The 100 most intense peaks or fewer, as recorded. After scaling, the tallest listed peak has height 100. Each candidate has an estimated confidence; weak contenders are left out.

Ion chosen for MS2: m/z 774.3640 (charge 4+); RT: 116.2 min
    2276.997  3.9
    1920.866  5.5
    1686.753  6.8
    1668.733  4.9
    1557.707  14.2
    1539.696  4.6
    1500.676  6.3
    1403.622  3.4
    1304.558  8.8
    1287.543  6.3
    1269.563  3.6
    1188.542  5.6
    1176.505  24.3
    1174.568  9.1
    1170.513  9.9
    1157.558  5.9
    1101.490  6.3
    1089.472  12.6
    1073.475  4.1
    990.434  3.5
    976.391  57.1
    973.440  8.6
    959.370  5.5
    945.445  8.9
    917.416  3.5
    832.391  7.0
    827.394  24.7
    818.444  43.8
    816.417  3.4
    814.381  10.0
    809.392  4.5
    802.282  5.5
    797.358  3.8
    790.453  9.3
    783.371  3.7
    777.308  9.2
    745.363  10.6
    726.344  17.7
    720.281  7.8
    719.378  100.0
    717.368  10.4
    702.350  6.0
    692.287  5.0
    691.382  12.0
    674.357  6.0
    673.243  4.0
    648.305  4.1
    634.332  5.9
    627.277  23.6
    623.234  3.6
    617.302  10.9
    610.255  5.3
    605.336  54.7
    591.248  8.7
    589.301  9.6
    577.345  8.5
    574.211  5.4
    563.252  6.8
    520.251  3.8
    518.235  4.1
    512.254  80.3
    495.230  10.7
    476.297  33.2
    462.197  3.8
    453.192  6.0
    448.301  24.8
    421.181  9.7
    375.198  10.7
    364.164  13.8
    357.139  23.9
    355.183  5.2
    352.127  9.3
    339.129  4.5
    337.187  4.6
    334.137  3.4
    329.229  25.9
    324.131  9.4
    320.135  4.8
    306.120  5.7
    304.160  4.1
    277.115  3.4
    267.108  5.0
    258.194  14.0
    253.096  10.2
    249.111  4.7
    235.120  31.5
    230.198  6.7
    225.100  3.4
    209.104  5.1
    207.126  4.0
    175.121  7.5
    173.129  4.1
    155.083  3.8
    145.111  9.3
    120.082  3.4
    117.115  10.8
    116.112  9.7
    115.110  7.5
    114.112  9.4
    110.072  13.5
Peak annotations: 175.12 y1 +R, 304.16 y2 +E, 375.20 y3 +A, 512.25 y4 +H, 627.28 y5 +D, 726.34 y6 +V, 827.39 y7 +T, 976.39 y8 +C(mmts), 1089.47 y9 +I, 1176.51 y10 +S, 1304.56 y11 +Q, 1403.62 y12 +V, 1500.68 y13 +P, 1557.71 y14 +G, 1686.75 y15 +E, 1920.87 y17 +PH, 2277.00 y21, 1188.54 y22^2+ +V, 258.19 b1 +(itraq4)-L, 329.23 b2 +A, 476.30 b3 +F, 605.34 b4 +E, 719.38 b5 +N, 818.44 b6 +V, 1174.57 b10, 495.23 y4-NH3, 610.26 y5-NH3, 809.39 y7-H2O, 959.37 y8-NH3, 1287.54 y11-NH3, 1539.70 y14-H2O, 1668.73 y15-H2O, 702.35 b5-NH3, 1157.56 b10-NH3, 230.20 a1, 448.30 a3, 577.35 a4, 691.38 a5, 790.45 a6, 209.10 int. HA, 267.11 int. HE, 277.12 int. FE, 357.14 int. PGSD, 421.18 int. PHEG, 462.20 int. AFEN, 518.24 int. PHEGP, 591.25 int. PGSDPH, 617.30 int. PHEGPV, 110.07 imm. H, 120.08 imm. F, 114.11 reporter ion, 115.11 reporter ion, 116.11 reporter ion, 117.12 reporter ion
Likeliest peptide: (itraq4)-LAFENVPGSDPHEGPVQSIC(mmts)TVDHAER (confidence 0.99)
Precursor error: -4.4 ppm | Matched intensity: 73% | Bonds covered: 22 of 26 | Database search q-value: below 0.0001 | Observed mass: 3093.427 Da

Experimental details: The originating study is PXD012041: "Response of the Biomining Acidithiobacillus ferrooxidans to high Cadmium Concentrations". Species sampled: Acidithiobacillus ferrooxidans ATCC 53993. The study asks how the biomining acidophile Acidithiobacillus ferrooxidans ATCC 53993 copes with high cadmium concentrations. Cells grown without cadmium, cells adapted to 100 mM CdSO4 and cells given a 60 min shock in 75 mM CdSO4 were compared by iTRAQ 4-plex quantitative proteomics. The three labelled samples were pooled into one mix, which was injected three times as technical replicates. Sample details: strain: ATCC 53993; material: cells; itraq mix: control (114), adapted to 100 mM CdSO4 (115), 60 min shock in 75 mM CdSO4 (116). Digested with trypsin. Acquisition was done on TripleTOF 5600.